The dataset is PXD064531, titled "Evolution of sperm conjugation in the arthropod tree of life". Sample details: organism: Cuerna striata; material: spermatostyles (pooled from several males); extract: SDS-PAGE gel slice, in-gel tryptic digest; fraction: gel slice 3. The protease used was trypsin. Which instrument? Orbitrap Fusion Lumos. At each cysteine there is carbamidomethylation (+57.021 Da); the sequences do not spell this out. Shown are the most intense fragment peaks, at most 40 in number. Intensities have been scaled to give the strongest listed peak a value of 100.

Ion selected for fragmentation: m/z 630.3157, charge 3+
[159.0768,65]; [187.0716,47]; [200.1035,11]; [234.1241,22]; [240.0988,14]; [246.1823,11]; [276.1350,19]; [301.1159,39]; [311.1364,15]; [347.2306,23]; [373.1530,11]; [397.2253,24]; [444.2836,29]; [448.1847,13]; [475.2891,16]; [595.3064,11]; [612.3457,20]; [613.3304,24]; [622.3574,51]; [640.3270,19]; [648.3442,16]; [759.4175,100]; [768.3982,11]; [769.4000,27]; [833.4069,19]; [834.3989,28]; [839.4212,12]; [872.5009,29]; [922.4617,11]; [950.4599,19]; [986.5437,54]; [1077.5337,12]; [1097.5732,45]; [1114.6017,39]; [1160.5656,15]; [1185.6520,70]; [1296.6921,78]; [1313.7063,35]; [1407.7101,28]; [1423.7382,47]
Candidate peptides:
- DANFQQAQNIHFQTVK - 0.99
Modifications: none
Formula: C83H125N25O26
Matched intensity: 62%
Protein: Hemocyanin C-terminal domain-containing protein (g.21748, A0A1B6F5E8)
Measured neutral mass: 1887.925 Da
Stretches of unproven order: D1-A2, V15-K16
Interpreted peaks: 159.0768 = a2 | 187.0716 = b2 | 200.1035 = int. QA | 246.1823 = y2 | 276.1350 = int. FQ | 301.1159 = b3 | 347.2306 = y3 | 448.1847 = b4 | 475.2891 = y4 | 622.3574 = y5 | 648.3442 = y11-H2O^2 | 759.4175 = y6 | 872.5009 = y7 | 986.5437 = y8 | 1097.5732 = y9-NH3 | 1114.6017 = y9 | 1185.6520 = y10 | 1313.7063 = y11 | 1423.7382 = y12-H2O